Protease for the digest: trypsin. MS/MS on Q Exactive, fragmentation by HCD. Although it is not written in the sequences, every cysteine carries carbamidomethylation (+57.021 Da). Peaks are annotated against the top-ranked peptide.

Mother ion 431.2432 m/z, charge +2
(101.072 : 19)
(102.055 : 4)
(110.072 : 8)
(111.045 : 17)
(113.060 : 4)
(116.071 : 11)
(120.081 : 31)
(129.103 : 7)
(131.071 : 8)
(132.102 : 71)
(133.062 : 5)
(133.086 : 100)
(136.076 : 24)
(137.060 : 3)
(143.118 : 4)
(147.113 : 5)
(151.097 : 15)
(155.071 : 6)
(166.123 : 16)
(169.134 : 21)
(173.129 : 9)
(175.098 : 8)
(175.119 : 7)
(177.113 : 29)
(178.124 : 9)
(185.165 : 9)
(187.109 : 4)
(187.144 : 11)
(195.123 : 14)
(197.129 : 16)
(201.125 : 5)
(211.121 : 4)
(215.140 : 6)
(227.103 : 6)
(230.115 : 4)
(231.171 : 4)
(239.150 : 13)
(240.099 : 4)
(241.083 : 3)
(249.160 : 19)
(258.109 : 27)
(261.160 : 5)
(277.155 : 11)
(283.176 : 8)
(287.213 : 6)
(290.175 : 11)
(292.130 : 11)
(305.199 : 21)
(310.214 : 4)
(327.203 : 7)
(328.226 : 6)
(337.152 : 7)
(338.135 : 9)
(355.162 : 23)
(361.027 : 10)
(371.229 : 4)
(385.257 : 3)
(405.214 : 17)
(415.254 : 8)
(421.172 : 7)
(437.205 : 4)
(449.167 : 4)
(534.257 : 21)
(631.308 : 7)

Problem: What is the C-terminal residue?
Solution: Leucine or isoleucine, symbol L/I.

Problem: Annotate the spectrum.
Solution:
y1: 132.10
y2: 231.17
y3: 328.23
b2: 277.16
b3: 405.21
b4: 534.26
b5: 631.31
y3-H2O: 310.21
a2: 249.16
QEP-H2O internal: 337.15
QEP internal: 355.16
Imm-Q: 101.07
Imm-E: 102.06
Imm-Y: 136.08

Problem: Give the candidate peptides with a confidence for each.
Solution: YLQEPVL
P(correct): 95%

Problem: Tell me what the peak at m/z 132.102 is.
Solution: The peak at m/z 132.102 is assigned to y1, which represents the last residue (L), charge 1+.

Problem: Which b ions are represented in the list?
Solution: b2, b3, b4 and b5.